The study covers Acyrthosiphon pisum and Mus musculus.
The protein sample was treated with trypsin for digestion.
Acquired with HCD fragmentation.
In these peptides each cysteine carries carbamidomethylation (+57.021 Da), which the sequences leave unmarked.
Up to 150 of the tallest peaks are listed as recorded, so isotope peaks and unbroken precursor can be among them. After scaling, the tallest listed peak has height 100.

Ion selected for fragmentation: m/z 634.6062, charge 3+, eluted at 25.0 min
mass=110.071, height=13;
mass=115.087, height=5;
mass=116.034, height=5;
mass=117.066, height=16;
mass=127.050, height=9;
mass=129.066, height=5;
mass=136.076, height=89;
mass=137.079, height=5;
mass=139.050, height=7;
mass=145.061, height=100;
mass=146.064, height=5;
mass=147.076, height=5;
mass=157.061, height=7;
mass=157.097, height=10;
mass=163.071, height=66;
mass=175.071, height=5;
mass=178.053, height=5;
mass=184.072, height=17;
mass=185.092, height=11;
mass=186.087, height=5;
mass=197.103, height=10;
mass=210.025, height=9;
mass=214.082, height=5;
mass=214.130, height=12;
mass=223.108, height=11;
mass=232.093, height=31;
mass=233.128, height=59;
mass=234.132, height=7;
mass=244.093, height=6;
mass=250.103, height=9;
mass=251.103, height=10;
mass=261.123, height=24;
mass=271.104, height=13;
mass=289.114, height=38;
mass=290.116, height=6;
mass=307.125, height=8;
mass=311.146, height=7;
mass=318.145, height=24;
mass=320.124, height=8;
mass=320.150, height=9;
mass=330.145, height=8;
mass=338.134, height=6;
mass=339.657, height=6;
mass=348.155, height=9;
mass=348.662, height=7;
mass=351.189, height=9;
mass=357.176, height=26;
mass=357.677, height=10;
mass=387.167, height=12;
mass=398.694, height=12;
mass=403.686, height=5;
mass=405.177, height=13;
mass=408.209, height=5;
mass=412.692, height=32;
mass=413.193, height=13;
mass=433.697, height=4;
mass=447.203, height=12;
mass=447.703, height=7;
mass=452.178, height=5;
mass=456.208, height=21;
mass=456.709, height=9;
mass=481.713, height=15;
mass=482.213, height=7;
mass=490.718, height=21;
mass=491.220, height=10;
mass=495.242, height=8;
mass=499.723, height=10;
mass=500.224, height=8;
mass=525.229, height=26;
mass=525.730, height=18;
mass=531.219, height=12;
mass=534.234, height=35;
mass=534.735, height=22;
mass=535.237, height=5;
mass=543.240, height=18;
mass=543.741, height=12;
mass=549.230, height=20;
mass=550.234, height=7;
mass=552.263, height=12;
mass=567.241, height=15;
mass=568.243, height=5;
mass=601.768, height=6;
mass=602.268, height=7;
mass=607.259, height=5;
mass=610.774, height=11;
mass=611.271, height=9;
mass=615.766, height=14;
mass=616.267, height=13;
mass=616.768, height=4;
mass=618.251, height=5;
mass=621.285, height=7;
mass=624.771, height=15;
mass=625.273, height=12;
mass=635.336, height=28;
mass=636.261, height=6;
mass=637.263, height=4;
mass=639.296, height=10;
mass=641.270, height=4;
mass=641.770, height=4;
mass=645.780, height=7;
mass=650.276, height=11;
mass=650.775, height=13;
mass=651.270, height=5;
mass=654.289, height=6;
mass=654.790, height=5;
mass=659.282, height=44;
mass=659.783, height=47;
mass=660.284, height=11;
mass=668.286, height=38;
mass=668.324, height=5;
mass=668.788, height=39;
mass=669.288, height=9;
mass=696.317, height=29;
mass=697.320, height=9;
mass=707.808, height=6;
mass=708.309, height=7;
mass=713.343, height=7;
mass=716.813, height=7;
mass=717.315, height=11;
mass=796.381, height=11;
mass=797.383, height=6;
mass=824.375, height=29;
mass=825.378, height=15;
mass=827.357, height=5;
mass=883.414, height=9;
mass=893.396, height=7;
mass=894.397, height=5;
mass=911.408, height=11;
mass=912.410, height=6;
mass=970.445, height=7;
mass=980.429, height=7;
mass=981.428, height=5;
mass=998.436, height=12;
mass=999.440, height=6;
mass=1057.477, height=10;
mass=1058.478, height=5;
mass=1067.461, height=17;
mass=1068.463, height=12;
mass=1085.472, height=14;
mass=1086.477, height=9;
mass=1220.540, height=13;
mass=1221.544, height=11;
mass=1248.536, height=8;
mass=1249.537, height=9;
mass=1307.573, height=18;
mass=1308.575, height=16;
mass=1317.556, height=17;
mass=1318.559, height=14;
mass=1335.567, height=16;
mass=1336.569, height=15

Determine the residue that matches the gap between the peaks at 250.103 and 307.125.
Difference 57.022, in line with glycine (G) (residue mass 57.021).

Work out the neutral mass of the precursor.
1900.797 Da, found by subtracting 1.00728 from the m/z and multiplying the difference by 3.

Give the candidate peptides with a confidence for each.
1) GRHGSGSGQSSSYSPYGSGS: 0.99

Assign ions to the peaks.
H immonium = 110.071, Y immonium = 136.076, Y immonium M+1 = 137.079, y2-H2O = 145.061, y2-H2O M+1 = 146.064, int. SS-CO = 147.076, int. SS-H2O = 157.061, int. SP-CO = 157.097, y2 = 163.071, int. SS = 175.071, int. SP = 185.092, int. GQ = 186.087, b2-NH3 = 197.103, b2 = 214.130, int. SY-CO = 223.108, y3-H2O = 232.093, int. PY-CO = 233.128, int. PY-CO M+1 = 234.132, y3 = 250.103, int. SY = 251.103, int. PY = 261.123, y4-H2O = 289.114, y4-H2O M+1 = 290.116, y4 = 307.125, b7-H2O^2 = 311.146, int. PYG = 318.145, int. SSY-H2O = 320.124, b7^2 = 320.150, int. YSP-H2O = 330.145, int. SSY = 338.134, b8-H2O^2 = 339.657, int. YSP = 348.155, b8^2 = 348.662, b3 = 351.189, b9-H2O^2 = 403.686, int. SPYG = 405.177, b4 = 408.209, b9^2 = 412.692, b9^2 M+1 = 413.193, b10-H2O^2 = 447.203, b10-H2O^2 M+1 = 447.703, y5-H2O = 452.178, b10^2 = 456.208, b10^2 M+1 = 456.709, b11-H2O^2 = 490.718, b11-H2O^2 M+1 = 491.220, b5 = 495.242, b11^2 = 499.723, b11^2 M+1 = 500.224, b12-H2O^2 = 534.234, b12-H2O^2 M+1 = 534.735, b12-H2O^2 M+2 = 535.237, b12^2 = 543.240, b12^2 M+1 = 543.741, y6-H2O = 549.230, y6-H2O M+1 = 550.234, b6 = 552.263, y6 = 567.241, y6 M+1 = 568.243, b13-H2O^2 = 615.766, b13-H2O^2 M+1 = 616.267, b13-H2O^2 M+2 = 616.768, b7-H2O = 621.285, b13^2 = 624.771, b13^2 M+1 = 625.273, y7-H2O = 636.261, y7-H2O M+1 = 637.263, b7 = 639.296, b14-H2O^2 = 659.282, b14-H2O^2 M+1 = 659.783, b14-H2O^2 M+2 = 660.284, b14^2 = 668.286, a8 = 668.324, b14^2 M+1 = 668.788, b14^2 M+2 = 669.288, b8 = 696.317, b8 M+1 = 697.320, b15-H2O^2 = 707.808, b15-H2O^2 M+1 = 708.309, b15^2 = 716.813, b15^2 M+1 = 717.315, a9 = 796.381, a9 M+1 = 797.383, b9 = 824.375, b9 M+1 = 825.378, a10 = 883.414, b10-H2O = 893.396, b10-H2O M+1 = 894.397, b10 = 911.408, b10 M+1 = 912.410, a11 = 970.445, b11-H2O = 980.429, b11-H2O M+1 = 981.428, b11 = 998.436, b11 M+1 = 999.440, a12 = 1057.477, a12 M+1 = 1058.478, b12-H2O = 1067.461, b12-H2O M+1 = 1068.463, b12 = 1085.472, b12 M+1 = 1086.477, a13 = 1220.540, a13 M+1 = 1221.544, b13 = 1248.536, b13 M+1 = 1249.537, a14 = 1307.573, a14 M+1 = 1308.575, b14-H2O = 1317.556, b14-H2O M+1 = 1318.559, b14 = 1335.567, b14 M+1 = 1336.569

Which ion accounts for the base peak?
m/z 145.061: y2-H2O, the last 2 residues (GS), charge 1+ after loss of water.